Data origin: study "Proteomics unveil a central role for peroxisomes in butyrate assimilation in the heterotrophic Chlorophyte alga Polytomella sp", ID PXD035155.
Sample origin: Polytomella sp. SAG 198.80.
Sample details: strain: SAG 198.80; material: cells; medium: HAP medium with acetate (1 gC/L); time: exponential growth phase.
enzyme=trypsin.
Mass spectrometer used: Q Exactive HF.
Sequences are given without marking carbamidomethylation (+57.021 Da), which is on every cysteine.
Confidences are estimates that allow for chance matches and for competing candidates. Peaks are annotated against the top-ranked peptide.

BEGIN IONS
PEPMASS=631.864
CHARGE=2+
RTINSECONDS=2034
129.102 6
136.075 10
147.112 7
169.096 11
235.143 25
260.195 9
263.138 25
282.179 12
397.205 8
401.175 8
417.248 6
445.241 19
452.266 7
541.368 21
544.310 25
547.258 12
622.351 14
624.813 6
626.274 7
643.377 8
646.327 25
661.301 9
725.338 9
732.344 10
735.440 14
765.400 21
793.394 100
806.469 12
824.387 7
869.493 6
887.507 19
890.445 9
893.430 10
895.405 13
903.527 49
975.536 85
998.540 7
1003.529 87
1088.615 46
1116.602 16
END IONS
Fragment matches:
  147.112 y1 +K
  260.195 y2 +L
  547.258 b4
  646.327 b5 +V
  793.394 b6 +F
  397.205 b6 2+
  890.445 b7 +P
  1003.529 b8 +L
  129.102 y1-H2O
  765.400 a6
  975.536 a8
Match: FRNEVFPLLK (0.99)
Modified residues: none
Formula: C61H95N15O14
Calculated mass: 1261.7183 Da
Matched intensity: 46%
Bonds covered: 6 of 9
Protein: MI domain-containing protein (PPAR00522_LOCUS18291, A0A7S0VHJ9)
Location: 362-371
Observed mass: 1261.713 Da